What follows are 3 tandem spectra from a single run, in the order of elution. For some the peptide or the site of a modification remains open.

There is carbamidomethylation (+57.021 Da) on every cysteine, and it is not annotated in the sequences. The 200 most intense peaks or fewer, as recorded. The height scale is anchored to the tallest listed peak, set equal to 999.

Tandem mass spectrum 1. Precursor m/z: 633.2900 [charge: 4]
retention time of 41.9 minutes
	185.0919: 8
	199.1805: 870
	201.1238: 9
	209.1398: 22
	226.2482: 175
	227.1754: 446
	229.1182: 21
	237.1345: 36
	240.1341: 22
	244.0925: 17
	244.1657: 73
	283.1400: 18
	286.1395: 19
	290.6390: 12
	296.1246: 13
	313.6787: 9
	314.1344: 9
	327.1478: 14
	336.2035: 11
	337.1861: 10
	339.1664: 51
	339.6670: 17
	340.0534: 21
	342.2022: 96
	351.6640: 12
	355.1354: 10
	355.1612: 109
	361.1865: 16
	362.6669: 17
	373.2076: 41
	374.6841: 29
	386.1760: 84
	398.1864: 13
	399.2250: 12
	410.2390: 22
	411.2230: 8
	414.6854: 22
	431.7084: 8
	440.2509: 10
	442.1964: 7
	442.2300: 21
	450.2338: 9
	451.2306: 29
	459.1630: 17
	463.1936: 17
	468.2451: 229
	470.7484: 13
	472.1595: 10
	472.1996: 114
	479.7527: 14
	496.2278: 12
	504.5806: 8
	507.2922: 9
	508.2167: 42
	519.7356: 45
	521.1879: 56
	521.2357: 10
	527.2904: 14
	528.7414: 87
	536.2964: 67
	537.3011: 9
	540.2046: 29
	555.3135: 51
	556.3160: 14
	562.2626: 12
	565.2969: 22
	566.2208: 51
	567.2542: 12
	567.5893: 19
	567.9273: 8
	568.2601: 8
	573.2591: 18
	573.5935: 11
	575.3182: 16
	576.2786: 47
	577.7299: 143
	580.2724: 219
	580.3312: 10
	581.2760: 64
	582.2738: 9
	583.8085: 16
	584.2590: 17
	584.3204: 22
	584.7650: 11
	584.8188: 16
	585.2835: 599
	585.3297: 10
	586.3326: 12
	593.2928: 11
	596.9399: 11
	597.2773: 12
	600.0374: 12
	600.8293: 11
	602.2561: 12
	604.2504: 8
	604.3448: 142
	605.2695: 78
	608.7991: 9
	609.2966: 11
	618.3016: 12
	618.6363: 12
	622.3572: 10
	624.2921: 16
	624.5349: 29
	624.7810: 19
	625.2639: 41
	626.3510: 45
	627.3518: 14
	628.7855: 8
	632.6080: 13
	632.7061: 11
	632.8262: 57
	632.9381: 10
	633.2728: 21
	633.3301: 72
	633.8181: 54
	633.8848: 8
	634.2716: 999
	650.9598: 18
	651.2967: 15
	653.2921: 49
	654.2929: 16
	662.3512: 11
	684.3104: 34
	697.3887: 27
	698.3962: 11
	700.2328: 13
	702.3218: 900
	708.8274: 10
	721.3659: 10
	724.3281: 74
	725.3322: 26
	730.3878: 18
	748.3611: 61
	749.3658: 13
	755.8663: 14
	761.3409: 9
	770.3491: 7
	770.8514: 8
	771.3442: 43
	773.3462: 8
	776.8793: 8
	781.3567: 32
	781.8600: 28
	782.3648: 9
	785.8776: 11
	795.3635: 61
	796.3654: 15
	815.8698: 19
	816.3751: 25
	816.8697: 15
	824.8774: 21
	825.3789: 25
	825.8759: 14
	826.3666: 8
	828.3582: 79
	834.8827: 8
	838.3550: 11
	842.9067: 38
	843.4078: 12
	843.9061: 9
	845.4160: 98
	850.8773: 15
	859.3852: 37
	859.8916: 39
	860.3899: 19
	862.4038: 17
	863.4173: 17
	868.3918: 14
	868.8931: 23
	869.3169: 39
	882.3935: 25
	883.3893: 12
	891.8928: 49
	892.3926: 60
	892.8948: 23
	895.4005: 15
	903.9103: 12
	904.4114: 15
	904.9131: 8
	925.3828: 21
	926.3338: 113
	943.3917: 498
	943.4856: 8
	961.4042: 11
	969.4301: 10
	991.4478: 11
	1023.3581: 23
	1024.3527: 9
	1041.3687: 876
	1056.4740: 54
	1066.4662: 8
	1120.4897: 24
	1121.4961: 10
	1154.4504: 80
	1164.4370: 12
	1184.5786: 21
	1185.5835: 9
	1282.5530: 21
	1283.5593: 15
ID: HVVDEPANEEKPSESSAALS(ph)PEK, probability 98%
Precursor mass error: +1.5 ppm
Peaks accounted for:
- a2, 209.14
- b2, 237.13
- b5 2+, 290.64
- y6-H3PO4 2+, 313.68
- y5 2+, 327.15
- b3, 336.20
- b6 2+, 339.17
- b6 2+ 13C, 339.67
- y6 2+, 362.67
- y3, 373.21
- b7 2+, 374.68
- y7 2+, 398.19
- b8 2+, 431.71
- y4-H3PO4, 442.23
- b4, 451.23
- b9 2+, 496.23
- y4, 540.20
- y5-H3PO4, 555.31
- y5-H3PO4 13C, 556.32
- b5-H2O, 562.26
- b5, 580.27
- b5 13C, 581.28
- b5 13C2, 582.27
- p-H3PO4 4+, 608.80
- y6-H3PO4, 626.35
- y6-H3PO4 13C, 627.35
- p-H2O 4+, 628.79
- y18 3+, 650.96
- y18 3+ 13C, 651.30
- y5, 653.29
- y5 13C, 654.29
- y7-H3PO4, 697.39
- y7-H3PO4 13C, 698.40
- y14-H3PO4 2+, 721.37
- y6, 724.33
- y6 13C, 725.33
- b7, 748.36
- b7 13C, 749.37
- y14-H2O 2+, 761.34
- y14 2+, 770.35
- y14 2+ 13C, 770.85
- b14 2+, 781.36
- b14 2+ 13C, 781.86
- b14 2+ 13C2, 782.36
- y15-H3PO4 2+, 785.88
- y7, 795.36
- y7 13C, 796.37
- b15-H2O 2+, 815.87
- b15-H2O 2+ 13C, 816.38
- b15-H2O 2+ 13C2, 816.87
- b15 2+, 824.88
- b15 2+ 13C, 825.38
- b15 2+ 13C2, 825.88
- y16-H3PO4 2+, 842.91
- y16-H3PO4 2+ 13C, 843.41
- y16-H3PO4 2+ 13C2, 843.91
- b16-H2O 2+, 859.39
- b16-H2O 2+ 13C, 859.89
- b16-H2O 2+ 13C2, 860.39
- b8, 862.40
- b16 2+, 868.39
- b16 2+ 13C, 868.89
- y8, 882.39
- y8 13C, 883.39
- y16 2+, 891.89
- y16 2+ 13C, 892.39
- y16 2+ 13C2, 892.89
- b17-NH3 2+, 895.40
- b17 2+, 903.91
- b17 2+ 13C, 904.41
- b17 2+ 13C2, 904.91
- y9, 969.43
- b9, 991.45
- b10, 1120.49
- b10 13C, 1121.50
- y12-H3PO4, 1184.58
- y12-H3PO4 13C, 1185.58
- y12, 1282.55
- y12 13C, 1283.56

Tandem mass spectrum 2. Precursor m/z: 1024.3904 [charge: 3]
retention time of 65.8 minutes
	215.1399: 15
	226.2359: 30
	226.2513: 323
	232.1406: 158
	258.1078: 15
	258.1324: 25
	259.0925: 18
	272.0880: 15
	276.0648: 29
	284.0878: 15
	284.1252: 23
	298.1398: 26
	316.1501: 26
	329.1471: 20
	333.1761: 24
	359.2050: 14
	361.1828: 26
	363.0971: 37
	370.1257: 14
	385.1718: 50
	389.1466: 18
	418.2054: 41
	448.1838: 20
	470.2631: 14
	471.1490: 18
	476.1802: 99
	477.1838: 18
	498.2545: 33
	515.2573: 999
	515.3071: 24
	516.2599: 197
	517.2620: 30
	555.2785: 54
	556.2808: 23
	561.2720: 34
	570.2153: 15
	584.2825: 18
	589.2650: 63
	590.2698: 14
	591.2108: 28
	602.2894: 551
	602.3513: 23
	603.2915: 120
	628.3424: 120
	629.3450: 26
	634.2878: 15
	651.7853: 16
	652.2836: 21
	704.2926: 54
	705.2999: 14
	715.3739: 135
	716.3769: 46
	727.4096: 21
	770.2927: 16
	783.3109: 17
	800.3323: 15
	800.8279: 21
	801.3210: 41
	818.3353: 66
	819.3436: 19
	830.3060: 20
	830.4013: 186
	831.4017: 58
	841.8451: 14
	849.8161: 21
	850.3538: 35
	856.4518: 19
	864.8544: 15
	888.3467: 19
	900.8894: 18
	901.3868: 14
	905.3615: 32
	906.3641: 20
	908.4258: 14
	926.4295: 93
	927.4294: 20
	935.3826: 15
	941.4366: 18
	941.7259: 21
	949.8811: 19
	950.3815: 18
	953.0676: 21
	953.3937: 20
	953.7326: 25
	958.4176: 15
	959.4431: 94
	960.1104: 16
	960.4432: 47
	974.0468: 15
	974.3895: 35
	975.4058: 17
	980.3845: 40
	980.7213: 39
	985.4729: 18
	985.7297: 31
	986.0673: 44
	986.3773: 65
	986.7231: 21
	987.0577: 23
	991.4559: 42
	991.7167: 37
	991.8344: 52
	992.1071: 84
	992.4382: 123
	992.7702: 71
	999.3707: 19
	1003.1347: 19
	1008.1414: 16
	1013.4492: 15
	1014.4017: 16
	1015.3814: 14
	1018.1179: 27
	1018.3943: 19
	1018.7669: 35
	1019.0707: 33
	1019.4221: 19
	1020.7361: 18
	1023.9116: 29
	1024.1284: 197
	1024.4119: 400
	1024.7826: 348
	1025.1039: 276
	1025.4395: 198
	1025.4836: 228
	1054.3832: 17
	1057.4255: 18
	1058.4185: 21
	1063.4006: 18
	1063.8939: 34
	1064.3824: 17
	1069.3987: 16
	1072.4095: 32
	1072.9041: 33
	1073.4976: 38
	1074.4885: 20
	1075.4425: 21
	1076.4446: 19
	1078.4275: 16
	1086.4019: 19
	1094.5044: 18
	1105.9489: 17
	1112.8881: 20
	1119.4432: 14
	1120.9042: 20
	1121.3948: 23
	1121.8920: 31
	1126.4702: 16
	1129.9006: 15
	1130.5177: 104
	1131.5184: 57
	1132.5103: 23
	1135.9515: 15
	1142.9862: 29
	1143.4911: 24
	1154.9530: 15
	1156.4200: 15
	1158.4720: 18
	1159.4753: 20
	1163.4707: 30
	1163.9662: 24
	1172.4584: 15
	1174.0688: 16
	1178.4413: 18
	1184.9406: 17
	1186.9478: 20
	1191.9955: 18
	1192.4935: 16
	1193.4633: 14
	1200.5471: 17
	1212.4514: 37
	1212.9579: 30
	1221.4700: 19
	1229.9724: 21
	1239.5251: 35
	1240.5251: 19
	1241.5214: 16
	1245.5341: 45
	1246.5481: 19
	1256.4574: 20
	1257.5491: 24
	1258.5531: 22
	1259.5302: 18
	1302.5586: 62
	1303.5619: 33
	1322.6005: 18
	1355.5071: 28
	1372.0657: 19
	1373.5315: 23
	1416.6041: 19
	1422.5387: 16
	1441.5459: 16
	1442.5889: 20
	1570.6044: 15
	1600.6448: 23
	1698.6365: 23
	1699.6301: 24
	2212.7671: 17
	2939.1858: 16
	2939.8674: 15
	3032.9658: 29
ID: ISDCIDNSS(ph)TTVS(ph)DNGDGNEDLSPGEGR, probability 80%; ISDCIDNSST(ph)TVS(ph)DNGDGNEDLSPGEGR, probability 15%
Peaks accounted for (best match):
- y2, 232.14
- y5 2+, 258.13
- internal DC, 276.06
- internal PGE, 284.13
- b3-H2O, 298.14
- b3, 316.15
- y3, 361.18
- internal SDC, 363.10
- internal DCI, 389.15
- y4, 418.21
- a4, 448.18
- b4, 476.18
- b4 13C, 477.18
- y5, 515.26
- y5 13C, 516.26
- y5 13C2, 517.26
- a5, 561.27
- y6-H2O, 584.28
- b5, 589.27
- b5 13C, 590.27
- y6, 602.29
- y6 13C, 603.29
- y13 2+, 651.79
- y13 2+ 13C, 652.28
- b6, 704.29
- b6 13C, 705.30
- y7, 715.37
- y7 13C, 716.38
- b7-H2O, 800.33
- y16-H3PO4 2+, 800.83
- b7, 818.34
- b7 13C, 819.34
- y8, 830.40
- y8 13C, 831.40
- y16 2+, 849.82
- y17-H3PO4 2+, 850.35
- b8-NH3, 888.35
- y18-H3PO4 2+, 900.89
- y18-H3PO4 2+ 13C, 901.39
- b8, 905.36
- b8 13C, 906.36
- y9-H2O, 941.44
- y18 2+, 949.88
- y18 2+ 13C, 950.38
- y9, 959.44
- y9 13C, 960.44
- b9-H3PO4, 974.39
- b10-H3PO4, 1075.44
- b10-H3PO4 13C, 1076.44
- y21-H3PO4 2+, 1078.43
- y11, 1130.52
- y11 13C, 1131.52
- y12, 1245.53
- y12 13C, 1246.55
- b11-H2O, 1256.46
- y13, 1302.56
- y13 13C, 1303.56
- b12, 1373.53
- y14, 1416.60
- y16-H3PO4, 1600.64
- y16, 1698.64
- y16 13C, 1699.63

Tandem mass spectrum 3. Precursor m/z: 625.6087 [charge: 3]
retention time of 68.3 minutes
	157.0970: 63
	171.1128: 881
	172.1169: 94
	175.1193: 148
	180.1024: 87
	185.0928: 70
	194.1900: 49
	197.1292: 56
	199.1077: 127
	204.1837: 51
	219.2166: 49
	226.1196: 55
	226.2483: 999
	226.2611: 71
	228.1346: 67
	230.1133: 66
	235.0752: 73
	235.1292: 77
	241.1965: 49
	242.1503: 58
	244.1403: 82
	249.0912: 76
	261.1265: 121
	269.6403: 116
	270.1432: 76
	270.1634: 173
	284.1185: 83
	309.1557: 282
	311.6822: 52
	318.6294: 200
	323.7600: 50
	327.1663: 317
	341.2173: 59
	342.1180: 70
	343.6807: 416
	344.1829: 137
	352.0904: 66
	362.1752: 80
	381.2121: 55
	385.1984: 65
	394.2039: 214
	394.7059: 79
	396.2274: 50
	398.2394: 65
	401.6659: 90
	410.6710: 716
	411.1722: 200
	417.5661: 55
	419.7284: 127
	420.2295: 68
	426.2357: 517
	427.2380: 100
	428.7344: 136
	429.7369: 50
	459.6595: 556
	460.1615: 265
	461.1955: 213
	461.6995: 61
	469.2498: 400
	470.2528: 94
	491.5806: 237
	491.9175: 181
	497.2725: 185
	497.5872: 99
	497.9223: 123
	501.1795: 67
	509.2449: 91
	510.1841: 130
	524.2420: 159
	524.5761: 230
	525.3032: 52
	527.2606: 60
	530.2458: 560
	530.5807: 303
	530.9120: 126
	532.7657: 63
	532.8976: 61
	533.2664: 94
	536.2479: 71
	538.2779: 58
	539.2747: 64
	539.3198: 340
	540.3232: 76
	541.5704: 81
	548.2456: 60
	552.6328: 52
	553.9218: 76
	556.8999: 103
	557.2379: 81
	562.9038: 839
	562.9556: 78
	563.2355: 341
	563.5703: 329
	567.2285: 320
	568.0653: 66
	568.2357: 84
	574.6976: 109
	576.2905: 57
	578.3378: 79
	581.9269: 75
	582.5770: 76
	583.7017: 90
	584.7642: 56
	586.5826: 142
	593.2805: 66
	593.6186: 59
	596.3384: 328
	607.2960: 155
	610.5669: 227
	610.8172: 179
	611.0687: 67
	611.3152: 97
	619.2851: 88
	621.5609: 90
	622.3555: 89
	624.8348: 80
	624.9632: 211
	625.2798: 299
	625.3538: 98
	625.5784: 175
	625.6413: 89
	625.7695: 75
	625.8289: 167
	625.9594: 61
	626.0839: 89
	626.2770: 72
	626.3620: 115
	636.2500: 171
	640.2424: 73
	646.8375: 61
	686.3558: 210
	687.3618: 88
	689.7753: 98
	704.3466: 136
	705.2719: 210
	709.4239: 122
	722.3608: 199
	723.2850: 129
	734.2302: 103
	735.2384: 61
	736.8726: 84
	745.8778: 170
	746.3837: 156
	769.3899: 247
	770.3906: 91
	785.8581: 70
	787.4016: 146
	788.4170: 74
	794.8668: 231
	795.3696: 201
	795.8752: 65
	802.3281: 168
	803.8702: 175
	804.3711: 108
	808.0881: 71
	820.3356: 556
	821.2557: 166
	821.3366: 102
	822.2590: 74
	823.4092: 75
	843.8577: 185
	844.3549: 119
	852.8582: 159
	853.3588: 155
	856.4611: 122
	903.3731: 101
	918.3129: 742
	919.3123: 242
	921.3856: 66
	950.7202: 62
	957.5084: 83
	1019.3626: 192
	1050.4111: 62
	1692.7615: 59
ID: VAPTQVLM(ox)TPSS(ph)PQS(ph)R, probability 99%
Precursor mass error: -0.2 ppm
Peaks accounted for:
- internal PS-CO, 157.10
- b2, 171.11
- b2 13C, 172.12
- y1, 175.12
- internal PS, 185.09
- internal PT, 199.11
- internal PQ, 226.12
- internal QV, 228.13
- internal TQ, 230.11
- y4-H3PO4 2+, 235.13
- y2-H3PO4, 244.14
- internal M(ox)T, 249.09
- internal LM(ox), 261.13
- internal APT, 270.14
- y4 2+, 284.12
- internal PTQ-H2O, 309.16
- y5-H3PO4 2+, 318.63
- internal PTQ, 327.17
- internal QVL, 341.22
- y2, 342.12
- internal PSS(ph), 352.09
- internal LM(ox)T, 362.18
- y7-H3PO4 2+, 410.67
- y7-H3PO4 2+ 13C, 411.17
- internal PTQV, 426.24
- internal PTQV 13C, 427.24
- y7 2+, 459.66
- y7 2+ 13C, 460.16
- y8-H3PO4 2+, 461.20
- y8-H3PO4 2+ 13C, 461.70
- y4-H3PO4, 469.25
- y4-H3PO4 13C, 470.25
- b5, 497.27
- y8-H2O 2+, 501.18
- y8 2+, 510.18
- internal PTQVL, 539.32
- internal PTQVL 13C, 540.32
- y4, 567.23
- y4 13C, 568.24
- y9-H2O 2+, 574.70
- y9 2+, 583.70
- b6, 596.34
- y5-H3PO4, 636.25
- y10 2+, 640.24
- internal PTQVLM(ox), 686.36
- internal PTQVLM(ox) 13C, 687.36
- y11 2+, 689.78
- b7, 709.42
- y6-H3PO4, 723.29
- y5, 734.23
- y5 13C, 735.24
- y14-H3PO4 2+, 803.87
- y14-H3PO4 2+ 13C, 804.37
- y7-H3PO4, 820.34
- y6, 821.26
- y7-H3PO4 13C, 821.34
- y6 13C, 822.26
- y14-H2O 2+, 843.86
- y14-H2O 2+ 13C, 844.35
- y14 2+, 852.86
- y14 2+ 13C, 853.36
- b8, 856.46
- y7, 918.31
- y7 13C, 919.31
- y8-H3PO4, 921.39
- b9, 957.51
- y8, 1019.36

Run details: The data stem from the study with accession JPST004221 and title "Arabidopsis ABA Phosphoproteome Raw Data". Taxon: Arabidopsis thaliana. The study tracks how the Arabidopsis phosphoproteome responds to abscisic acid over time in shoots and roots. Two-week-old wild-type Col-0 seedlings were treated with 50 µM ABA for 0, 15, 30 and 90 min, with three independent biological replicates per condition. Experimental condition: strain: Col-0; genotype: wild type; material: root; treatment: abscisic acid (ABA); dose: 50 µM; time: 0 min; extract: phosphopeptide enrichment (HAMMOC). Protease for the digest: trypsin. Fragment spectra were generated by HCD and measured on Q Exactive.